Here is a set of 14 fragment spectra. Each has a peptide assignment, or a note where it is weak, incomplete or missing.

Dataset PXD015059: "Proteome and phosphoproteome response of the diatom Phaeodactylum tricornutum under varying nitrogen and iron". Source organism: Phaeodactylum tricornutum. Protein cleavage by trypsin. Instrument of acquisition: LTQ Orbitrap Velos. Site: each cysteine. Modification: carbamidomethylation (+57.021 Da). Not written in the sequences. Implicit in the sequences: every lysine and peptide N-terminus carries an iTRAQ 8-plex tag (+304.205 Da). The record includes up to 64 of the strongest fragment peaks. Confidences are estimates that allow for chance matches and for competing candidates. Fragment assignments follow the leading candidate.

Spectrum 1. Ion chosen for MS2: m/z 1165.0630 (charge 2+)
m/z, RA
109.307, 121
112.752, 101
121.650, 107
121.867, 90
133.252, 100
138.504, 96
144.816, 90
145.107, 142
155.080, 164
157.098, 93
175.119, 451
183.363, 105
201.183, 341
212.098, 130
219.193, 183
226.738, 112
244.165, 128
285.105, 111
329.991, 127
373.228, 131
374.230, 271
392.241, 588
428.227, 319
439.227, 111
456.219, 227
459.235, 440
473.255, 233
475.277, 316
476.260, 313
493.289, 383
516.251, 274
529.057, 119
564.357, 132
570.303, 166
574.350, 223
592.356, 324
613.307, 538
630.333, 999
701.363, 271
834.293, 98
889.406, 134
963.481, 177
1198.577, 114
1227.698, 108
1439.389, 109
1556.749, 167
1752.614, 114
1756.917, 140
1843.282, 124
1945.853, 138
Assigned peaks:
  155.080 int PG
  175.119 y1
  392.241 b1
  456.219 int PGPGF
  459.235 y4-17
  475.277 b2-18
  476.260 y4
  493.289 b2
  516.251 y5-17
  564.357 a3
  574.350 b3-18
  592.356 b3
  613.307 y6-17
  630.333 y6
  701.363 y7
  963.481 y9
  1556.749 y15
Best hit: STVT(+79.97)GQGSTYVYAPGPGFR, probability 85%
Molecular formula: C94[13C]7H154N26[15N]O34P
Neutral mass: 2328.111 Da

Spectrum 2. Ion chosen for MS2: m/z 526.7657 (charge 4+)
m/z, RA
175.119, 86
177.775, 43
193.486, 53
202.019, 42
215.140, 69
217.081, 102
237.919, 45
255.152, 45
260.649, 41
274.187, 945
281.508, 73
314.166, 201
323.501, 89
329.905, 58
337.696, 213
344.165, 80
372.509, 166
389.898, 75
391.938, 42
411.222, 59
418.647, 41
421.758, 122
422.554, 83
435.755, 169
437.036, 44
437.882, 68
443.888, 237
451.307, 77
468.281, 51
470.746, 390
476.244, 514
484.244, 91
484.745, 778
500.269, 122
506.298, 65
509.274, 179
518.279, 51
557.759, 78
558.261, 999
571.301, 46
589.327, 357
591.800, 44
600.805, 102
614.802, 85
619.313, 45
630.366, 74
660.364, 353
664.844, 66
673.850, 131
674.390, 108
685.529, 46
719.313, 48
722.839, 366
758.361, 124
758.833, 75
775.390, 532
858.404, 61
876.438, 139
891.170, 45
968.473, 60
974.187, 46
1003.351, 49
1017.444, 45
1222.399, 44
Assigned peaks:
  175.119 y1
  215.140 int IT
  217.081 int TD
  274.187 y2
  337.696 b4-98^2+
  344.165 int PVM(+15.99)
  435.755 b6-98^2+
  476.244 y4
  484.745 b6^2+
  509.274 b7-98^2+
  558.261 b7^2+
  589.327 y5
  614.802 b8^2+
  660.364 y6
  673.850 b10-98^2+
  674.390 b4-98
  722.839 b10^2+
  758.361 b11^2+
  775.390 y7
  876.438 y8
  968.473 b6
Best hit: RGSS(+79.97)PVM(+15.99)ITDALSDVR, probability 85% / RGS(+79.97)SPVM(+15.99)ITDALSDVR, probability 10%
Molecular formula: C77[13C]7H147N25[15N]O32PS
Neutral mass: 2103.034 Da

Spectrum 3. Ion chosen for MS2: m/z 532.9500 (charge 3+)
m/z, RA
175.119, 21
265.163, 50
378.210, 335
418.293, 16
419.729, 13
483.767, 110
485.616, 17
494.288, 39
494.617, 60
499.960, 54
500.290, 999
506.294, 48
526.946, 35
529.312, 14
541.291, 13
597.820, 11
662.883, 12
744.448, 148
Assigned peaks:
  175.119 y1
  265.163 y4^2+
  378.210 y6^2+
  418.293 b1
  419.729 y7-98^2+
  500.290 p-98^3+
  526.946 p-18^3+
  529.312 y4
  541.291 y10-98^2+
  662.883 b10-98^2+
  744.448 b5-98
Best hit: LATAT(+79.97)PEPTRR, probability 95%
Molecular formula: C58[13C]7H114N20[15N]O23P
Neutral mass: 1595.828 Da

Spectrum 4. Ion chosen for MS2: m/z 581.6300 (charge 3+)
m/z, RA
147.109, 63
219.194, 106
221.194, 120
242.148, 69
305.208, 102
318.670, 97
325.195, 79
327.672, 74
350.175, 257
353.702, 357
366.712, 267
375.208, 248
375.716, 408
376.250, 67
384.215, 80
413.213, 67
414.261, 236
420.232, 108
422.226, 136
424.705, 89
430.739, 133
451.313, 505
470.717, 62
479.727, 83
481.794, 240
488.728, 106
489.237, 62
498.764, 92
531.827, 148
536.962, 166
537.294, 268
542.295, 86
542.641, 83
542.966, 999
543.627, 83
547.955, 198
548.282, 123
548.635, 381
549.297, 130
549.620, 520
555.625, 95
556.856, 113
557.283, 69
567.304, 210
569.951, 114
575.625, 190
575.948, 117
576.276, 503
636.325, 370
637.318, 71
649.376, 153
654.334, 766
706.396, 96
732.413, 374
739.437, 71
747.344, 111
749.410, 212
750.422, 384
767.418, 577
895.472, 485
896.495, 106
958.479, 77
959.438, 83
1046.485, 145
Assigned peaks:
  305.208 cleaved tag
  325.195 y3-98^2+
  375.716 y4-98^2+
  420.232 b1
  424.705 y4^2+
  451.313 y1
  479.727 y5-18^2+
  488.728 y5^2+
  549.297 b2-18
  567.304 b2
  575.625 p-18^3+
  575.948 p-17^3+
  636.325 b3-18
  649.376 y3-98
  654.334 b3
  747.344 y3
  749.410 b4-18
  750.422 y4-98
  767.418 b4
  895.472 b5
  959.438 y5-17
Best hit: DFSIQTS(+79.97)EK, probability 99%
Molecular formula: C59[13C]14H120N17[15N]2O27P
Neutral mass: 1741.868 Da

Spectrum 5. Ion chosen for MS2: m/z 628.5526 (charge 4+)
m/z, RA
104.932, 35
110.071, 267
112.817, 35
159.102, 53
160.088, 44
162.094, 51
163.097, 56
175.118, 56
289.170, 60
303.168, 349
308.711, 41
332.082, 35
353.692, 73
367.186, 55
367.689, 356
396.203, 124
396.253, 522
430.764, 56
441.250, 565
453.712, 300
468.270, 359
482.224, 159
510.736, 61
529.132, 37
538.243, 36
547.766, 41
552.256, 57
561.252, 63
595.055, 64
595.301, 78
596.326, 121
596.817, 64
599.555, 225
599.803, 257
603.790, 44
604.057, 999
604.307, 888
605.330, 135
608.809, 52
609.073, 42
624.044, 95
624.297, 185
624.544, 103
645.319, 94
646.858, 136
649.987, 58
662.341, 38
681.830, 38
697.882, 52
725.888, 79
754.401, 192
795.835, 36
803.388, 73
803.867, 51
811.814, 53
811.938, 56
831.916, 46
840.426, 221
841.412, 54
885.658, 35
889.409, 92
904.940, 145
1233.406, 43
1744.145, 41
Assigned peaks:
  110.071 imm H
  175.118 y1
  303.168 b2^2+
  367.689 b3^2+
  396.203 b4^2+
  396.253 y4^2+
  430.764 y5-98^2+
  453.712 b5^2+
  468.270 b1
  482.224 b6^2+
  510.736 b7^2+
  552.256 b8-18^2+
  561.252 b8^2+
  596.326 y8-98^2+
  604.057 p-98^4+
  604.307 p-98^4+ isotope
  605.330 b2
  624.044 p-18^4+
  624.297 p-17^4+
  624.544 p-17^4+ isotope
  645.319 y8^2+
  646.858 y9-98^2+
  725.888 y11-98^2+
  754.401 y12-98^2+
  803.388 y12^2+
  840.426 y14-98^2+
  889.409 y14^2+
  904.940 y15-98^2+
Best hit: YHEGDGGTTTTES(+79.97)PSKR, probability 95%
Molecular formula: C88[13C]14H164N29[15N]2O40P
Neutral mass: 2510.181 Da

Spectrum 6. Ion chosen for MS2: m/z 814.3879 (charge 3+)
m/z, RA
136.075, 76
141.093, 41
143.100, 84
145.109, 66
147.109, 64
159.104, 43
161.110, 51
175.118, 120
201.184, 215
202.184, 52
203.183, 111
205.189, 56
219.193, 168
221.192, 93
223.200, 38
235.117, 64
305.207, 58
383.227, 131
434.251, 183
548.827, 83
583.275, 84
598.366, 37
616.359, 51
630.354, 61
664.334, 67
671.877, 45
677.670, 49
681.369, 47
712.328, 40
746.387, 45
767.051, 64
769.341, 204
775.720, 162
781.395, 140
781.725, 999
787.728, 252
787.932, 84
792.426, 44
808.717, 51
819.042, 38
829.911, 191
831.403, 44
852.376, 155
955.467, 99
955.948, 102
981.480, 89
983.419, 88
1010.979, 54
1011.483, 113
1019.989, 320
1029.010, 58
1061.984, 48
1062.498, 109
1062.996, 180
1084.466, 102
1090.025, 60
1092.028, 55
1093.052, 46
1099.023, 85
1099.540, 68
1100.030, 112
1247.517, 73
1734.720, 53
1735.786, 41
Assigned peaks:
  136.075 imm Y
  175.118 y1
  434.251 b1
  548.827 b4^2+
  583.275 y5
  630.354 b5^2+
  664.334 b3
  671.877 b6-18^2+
  712.328 y6
  746.387 b7^2+
  769.341 y7
  781.725 p-98^3+
  787.932 b8-98^2+
  808.717 p-17^3+
  852.376 y8-98
  955.467 y14-98^2+
  983.419 y9-98
  1084.466 y10-98
  1247.517 y11-98
Best hit: ETEKYTMT(+79.97)GETGSYR, probability 95%
Molecular formula: C87[13C]14H162N25[15N]2O38PS
Neutral mass: 2440.142 Da

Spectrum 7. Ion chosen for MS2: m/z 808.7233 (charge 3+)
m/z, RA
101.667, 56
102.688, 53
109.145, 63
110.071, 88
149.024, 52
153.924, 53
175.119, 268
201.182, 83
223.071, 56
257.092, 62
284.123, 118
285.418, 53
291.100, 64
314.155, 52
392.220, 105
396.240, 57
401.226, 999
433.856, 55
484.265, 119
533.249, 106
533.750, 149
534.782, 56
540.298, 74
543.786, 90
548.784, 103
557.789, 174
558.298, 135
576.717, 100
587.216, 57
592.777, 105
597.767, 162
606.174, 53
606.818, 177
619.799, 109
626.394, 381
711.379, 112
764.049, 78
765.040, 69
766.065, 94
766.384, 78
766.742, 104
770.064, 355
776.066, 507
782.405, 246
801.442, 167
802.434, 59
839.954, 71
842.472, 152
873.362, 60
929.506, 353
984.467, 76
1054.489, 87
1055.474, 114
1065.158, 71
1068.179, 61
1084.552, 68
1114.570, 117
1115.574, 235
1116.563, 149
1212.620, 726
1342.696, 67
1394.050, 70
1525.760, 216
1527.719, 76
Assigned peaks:
  175.119 y1
  284.123 int EPG
  401.226 b5-98^2+
  533.249 b7-18^2+
  533.750 b7-17^2+
  557.789 b8-98^2+
  558.298 y10^2+
  597.767 b8-18^2+
  606.818 y11^2+
  626.394 y5
  776.066 p-98^3+
  801.442 b5-98
  842.472 y7
  929.506 y8
  1114.570 b8-98
  1115.574 y10
  1212.620 y11
  1525.760 y14
Best hit: SRPSS(+79.97)PSEPGESSEPLLQR, probability 80%
Neutral mass: 2423.148 Da

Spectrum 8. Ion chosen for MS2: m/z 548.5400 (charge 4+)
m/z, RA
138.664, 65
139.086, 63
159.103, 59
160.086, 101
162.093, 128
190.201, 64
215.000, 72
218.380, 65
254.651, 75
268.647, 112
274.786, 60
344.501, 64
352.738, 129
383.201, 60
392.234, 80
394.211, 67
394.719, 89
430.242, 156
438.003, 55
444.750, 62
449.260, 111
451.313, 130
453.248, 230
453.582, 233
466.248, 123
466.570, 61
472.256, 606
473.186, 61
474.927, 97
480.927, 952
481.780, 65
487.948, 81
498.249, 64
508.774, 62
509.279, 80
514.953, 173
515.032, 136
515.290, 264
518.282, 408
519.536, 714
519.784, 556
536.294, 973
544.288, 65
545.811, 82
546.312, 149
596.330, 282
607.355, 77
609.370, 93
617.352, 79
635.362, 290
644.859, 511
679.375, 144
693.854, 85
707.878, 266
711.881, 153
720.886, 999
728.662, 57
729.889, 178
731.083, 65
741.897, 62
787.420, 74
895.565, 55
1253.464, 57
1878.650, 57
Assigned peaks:
  352.738 y3^2+
  430.242 y8^3+
  449.260 b2
  518.282 b3-18
  536.294 b3
  545.811 y6^2+
  596.330 y7^2+
  617.352 b4-18
  635.362 b4
  644.859 y8^2+
  679.375 y9-98^2+
  729.889 y10-98^2+
Best hit: SGSVTS(+79.97)PTEQEPKR, probability 90%
Molecular formula: C75[13C]14H152N25[15N]2O34P
Neutral mass: 2190.131 Da

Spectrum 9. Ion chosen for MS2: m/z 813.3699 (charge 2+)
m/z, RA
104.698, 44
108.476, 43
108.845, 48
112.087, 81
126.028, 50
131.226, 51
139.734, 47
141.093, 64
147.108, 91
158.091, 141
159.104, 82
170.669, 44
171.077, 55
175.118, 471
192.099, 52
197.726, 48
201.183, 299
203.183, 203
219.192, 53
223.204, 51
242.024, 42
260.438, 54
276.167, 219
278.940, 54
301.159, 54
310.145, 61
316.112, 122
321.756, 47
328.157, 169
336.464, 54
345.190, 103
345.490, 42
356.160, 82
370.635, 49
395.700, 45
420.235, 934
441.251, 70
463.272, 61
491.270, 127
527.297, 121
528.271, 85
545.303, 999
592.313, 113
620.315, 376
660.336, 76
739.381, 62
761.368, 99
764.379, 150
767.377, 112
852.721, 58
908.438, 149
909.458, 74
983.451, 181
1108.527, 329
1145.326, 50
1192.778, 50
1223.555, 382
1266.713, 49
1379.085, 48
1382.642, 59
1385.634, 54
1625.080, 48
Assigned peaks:
  112.087 imm R-17
  158.091 y1-17
  175.118 y1
  276.167 y2
  345.190 y3-98
  420.235 b1
  463.272 a2
  491.270 b2
  545.303 y5-98
  592.313 a3
  620.315 b3
  660.336 y6-98
  739.381 a4
  761.368 y7-98
  764.379 p-98^2+
  767.377 b4
  908.438 y8-98
  983.451 b6
  1108.527 y10-98
Best hit: DAEFTDSLS(+79.97)TR, probability 80% / DAEFTDS(+79.97)LSTR, probability 10% / DAEFTDSLST(+79.97)R, probability 5%
Neutral mass: 1624.725 Da

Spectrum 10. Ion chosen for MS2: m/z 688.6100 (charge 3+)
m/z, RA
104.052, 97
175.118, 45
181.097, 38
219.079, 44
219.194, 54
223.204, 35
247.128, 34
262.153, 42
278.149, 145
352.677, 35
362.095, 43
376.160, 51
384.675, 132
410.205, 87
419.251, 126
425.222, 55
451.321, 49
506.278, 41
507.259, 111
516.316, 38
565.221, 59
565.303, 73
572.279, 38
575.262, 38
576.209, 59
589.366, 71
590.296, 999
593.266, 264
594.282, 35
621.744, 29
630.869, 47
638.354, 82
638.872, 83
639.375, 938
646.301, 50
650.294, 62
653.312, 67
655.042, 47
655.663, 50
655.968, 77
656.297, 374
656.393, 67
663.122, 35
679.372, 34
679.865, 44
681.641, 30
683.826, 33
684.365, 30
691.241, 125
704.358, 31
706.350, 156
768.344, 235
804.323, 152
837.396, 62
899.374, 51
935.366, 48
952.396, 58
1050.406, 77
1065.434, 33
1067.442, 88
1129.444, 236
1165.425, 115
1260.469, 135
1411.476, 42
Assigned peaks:
  104.052 imm M
  175.118 y1
  262.153 y2
  419.251 b1
  506.278 b2
  576.209 y4
  593.266 y5-98
  653.312 b3
  691.241 y5
  706.350 y6-98
  768.344 b4
  804.323 y6
  837.396 y7-98
  899.374 b5
  935.366 y7
  952.396 y8-98
  1050.406 y8
  1065.434 b7-64
  1067.442 y9-98
  1129.444 b7
  1165.425 y9
  1260.469 b8
  1411.476 y11
Best hit: NSM(+15.99)DMDDMLDS(+79.97)FSR, probability 70% / NSM(+15.99)DMDDMLDSFS(+79.97)R, probability 30%
Neutral mass: 2062.808 Da

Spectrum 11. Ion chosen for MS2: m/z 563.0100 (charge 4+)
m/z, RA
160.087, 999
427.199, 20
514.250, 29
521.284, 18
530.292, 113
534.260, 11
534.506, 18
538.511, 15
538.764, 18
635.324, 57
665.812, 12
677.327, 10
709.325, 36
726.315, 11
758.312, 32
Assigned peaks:
  521.284 b2
  538.511 p-98^4+
  538.764 p-98^4+ isotope
  635.324 b3
  665.812 y11-98^2+
  709.325 y12-98^2+
  726.315 y12-64^2+
  758.312 y12^2+
Best hit: TDNVSTTDRS(+79.97)THLM(+15.99)DR, probability 30% / TDNVST(+79.97)TDRSTHLM(+15.99)DR, probability 15% / TDNVSTTDRST(+79.97)HLM(+15.99)DR, probability 15% / TDNVSTT(+79.97)DRSTHLM(+15.99)DR, probability 15%
Neutral mass: 2248.011 Da

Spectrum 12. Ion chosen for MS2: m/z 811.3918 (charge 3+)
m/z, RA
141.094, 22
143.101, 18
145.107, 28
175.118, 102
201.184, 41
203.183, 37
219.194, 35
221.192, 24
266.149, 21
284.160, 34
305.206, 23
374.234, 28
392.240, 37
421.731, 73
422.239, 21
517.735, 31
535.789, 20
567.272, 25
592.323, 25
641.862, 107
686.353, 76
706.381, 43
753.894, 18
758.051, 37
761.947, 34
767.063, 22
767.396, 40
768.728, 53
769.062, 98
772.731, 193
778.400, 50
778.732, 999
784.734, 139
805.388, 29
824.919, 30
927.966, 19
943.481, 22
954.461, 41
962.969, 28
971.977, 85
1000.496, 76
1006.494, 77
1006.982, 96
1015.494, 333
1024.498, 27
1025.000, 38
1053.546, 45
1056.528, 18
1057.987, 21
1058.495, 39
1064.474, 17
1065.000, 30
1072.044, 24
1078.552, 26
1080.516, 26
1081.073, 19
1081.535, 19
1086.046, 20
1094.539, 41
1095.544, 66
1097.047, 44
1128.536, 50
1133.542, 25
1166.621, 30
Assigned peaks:
  175.118 y1
  392.240 b1
  421.731 y8^2+
  535.789 y10^2+
  592.323 y11^2+
  641.862 y12^2+
  686.353 y7
  706.381 y13^2+
  778.732 p-98^3+
  805.388 p-18^3+
  824.919 b14-98^2+
  954.461 y9-17
  971.977 y20-98^2+
  1053.546 y10-17
  1058.495 b18^2+
  1166.621 y11-17
Best hit: SGGS(+79.97)SSSSEVLVERPSANAAR, probability 25% / SGGSS(+79.97)SSSEVLVERPSANAAR, probability 25% / SGGSSS(+79.97)SSEVLVERPSANAAR, probability 20% / SGGSSSSS(+79.97)EVLVERPSANAAR, probability 15%
Neutral mass: 2431.154 Da

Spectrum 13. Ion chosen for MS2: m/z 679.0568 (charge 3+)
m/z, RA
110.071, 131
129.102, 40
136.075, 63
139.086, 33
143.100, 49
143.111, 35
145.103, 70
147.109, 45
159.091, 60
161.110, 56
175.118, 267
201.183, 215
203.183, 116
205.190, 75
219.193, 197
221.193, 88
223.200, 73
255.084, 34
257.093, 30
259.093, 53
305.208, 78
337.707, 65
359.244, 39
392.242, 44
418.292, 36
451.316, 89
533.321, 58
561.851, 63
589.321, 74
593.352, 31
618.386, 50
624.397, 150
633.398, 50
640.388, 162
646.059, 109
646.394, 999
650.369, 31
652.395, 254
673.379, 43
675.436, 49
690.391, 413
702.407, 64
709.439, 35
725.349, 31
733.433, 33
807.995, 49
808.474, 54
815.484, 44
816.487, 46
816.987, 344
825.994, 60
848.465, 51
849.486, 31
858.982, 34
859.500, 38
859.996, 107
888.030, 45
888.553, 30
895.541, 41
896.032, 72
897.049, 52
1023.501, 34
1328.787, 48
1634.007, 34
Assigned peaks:
  175.118 y1
  359.244 y3
  392.242 b1
  561.851 y7^2+
  589.321 b3-98
  593.352 y5
  618.386 y8^2+
  624.397 b6-98^2+
  646.394 p-98^3+
  673.379 b6^2+
  690.391 y6
  702.407 b4-98
  709.439 y10-98^2+
  815.484 b5-98
  816.487 b5-98 isotope
Best hit: SQS(+79.97)LLKPSFALR, probability 98%
Molecular formula: C75[13C]14H152N23[15N]2O26P
Neutral mass: 2034.149 Da

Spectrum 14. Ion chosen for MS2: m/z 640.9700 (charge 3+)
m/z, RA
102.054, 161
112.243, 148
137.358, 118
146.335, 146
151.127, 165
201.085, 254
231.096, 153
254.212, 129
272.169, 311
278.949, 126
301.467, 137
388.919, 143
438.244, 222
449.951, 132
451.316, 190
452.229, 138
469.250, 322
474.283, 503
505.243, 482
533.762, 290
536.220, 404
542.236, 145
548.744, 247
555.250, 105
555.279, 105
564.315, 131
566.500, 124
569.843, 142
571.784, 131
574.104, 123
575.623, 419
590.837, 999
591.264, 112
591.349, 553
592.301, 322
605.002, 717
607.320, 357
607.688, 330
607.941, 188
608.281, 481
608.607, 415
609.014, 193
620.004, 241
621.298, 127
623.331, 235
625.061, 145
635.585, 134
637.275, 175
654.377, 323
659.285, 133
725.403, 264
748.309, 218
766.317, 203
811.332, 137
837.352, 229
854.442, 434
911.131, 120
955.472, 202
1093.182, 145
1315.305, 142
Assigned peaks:
  102.054 imm E
  272.169 y2
  438.244 y4-98
  536.220 y4
  637.275 y5
  654.377 b3
  725.403 b4
  748.309 y6-18
  766.317 y6
  837.352 y7
  854.442 b5
Best hit: YSVAETEAETPS(+79.97)PR, probability 99%
Molecular formula: C72[13C]7H126N20[15N]O32P
Neutral mass: 1919.888 Da